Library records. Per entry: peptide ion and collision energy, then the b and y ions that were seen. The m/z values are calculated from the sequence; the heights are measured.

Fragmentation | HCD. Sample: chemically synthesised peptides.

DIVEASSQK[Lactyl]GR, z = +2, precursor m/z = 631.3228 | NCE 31
1033.527;21 y9
1030.505;1 b9
934.459;61 y8
805.416;53 y7
734.379;53 y6
647.347;20 y5
560.315;10 y4
544.267;1 b10(2+)
528.266;2 b5
517.267;4 y9(2+)
467.733;1 y8(2+)
457.229;12 b4
432.257;8 y3
403.212;2 y7(2+)
367.693;2 y6(2+)
328.187;22 b3
324.177;3 y5(2+)
232.140;13 y2
229.118;100 b2
175.119;9 y1

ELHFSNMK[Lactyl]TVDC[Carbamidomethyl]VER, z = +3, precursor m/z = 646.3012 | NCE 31
1160.541;6 b9
1059.493;6 b8
881.892;2 b14(2+)
859.377;20 b7
728.336;11 b6
580.774;6 b9(2+)
563.261;1 y4
527.261;16 b4
403.230;18 y3
380.193;26 b3
264.134;4 b4(2+)
243.134;35 b2
175.119;100 y1

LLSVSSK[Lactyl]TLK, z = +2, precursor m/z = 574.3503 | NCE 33
1034.609;9 y9
921.525;100 y8
834.493;16 y7
735.425;40 y6
648.393;9 y5
561.361;4 y4
361.245;6 y3
314.207;11 b3
260.197;4 y2
227.175;35 b2
147.113;13 y1

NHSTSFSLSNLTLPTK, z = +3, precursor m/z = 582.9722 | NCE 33
1075.480;6 b10
1073.620;2 y10
986.588;4 y9
961.437;4 b9
874.405;6 b8
873.504;26 y8
786.472;21 y7
761.321;30 b7
674.289;14 b6
672.429;18 y6
594.786;2 b11(2+)
559.345;31 y5
527.221;17 b5
481.222;3 b9(2+)
458.297;19 y4
440.189;6 b4
381.164;2 b7(2+)
345.213;100 y3
339.141;9 b3
252.109;26 b2
248.160;14 y2
147.113;15 y1

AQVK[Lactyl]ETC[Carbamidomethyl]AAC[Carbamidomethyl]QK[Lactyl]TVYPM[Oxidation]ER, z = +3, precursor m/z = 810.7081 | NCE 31
1541.709;2 y12
1239.604;1 y9
1116.011;1 y17(2+)
1111.545;4 y8
1031.483;1 b9
911.429;19 y7
889.408;1 b7
860.406;1 b14(2+)
851.373;1 y13(2+)
810.381;100 y6
729.378;2 b6
711.313;25 y5
628.330;5 b5
556.276;2 y8(2+)
548.250;22 y4
499.287;4 b4
451.197;1 y3
356.160;3 y5(2+)
304.162;1 y2
299.171;6 b3
274.628;1 y4(2+)
200.103;12 b2
175.119;8 y1

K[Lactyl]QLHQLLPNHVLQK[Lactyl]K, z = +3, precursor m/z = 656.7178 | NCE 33
1144.647;35 b9
1035.595;84 y8
933.552;89 b7
824.499;34 y6
820.468;91 b6
763.944;40 y12(2+)
747.433;24 b12(2+)
707.383;64 b5
687.440;43 y5
641.357;26 b10(2+)
588.372;100 y4
579.325;32 b4
518.301;87 y8(2+)
475.287;21 y3
442.266;41 b3
412.753;35 y6(2+)
354.195;37 b5(2+)
347.229;81 y2
329.182;67 b2
147.113;85 y1

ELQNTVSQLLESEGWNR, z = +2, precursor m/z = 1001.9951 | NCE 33
1760.856;1 y15
1632.798;14 y14
1518.755;14 y13
1417.707;32 y12
1318.639;100 y11
1231.607;20 y10
1103.548;31 y9
1013.526;1 b9
990.464;44 y8
900.442;1 b8
877.380;36 y7
748.337;39 y6
685.352;2 b6
661.305;8 y5
586.283;6 b5
532.263;28 y4
485.235;3 b4
475.241;4 y3
371.193;8 b3
289.162;8 y2
243.134;4 b2
175.119;8 y1

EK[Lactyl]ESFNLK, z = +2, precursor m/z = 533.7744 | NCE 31
937.499;16 y7
807.352;2 b6
737.383;100 y6
693.309;1 b5
608.340;69 y5
521.308;25 y4
469.253;11 y7(2+)
459.209;2 b3
374.240;23 y3
369.195;2 y6(2+)
330.166;18 b2
261.158;9 y4(2+)
260.197;35 y2
147.113;61 y1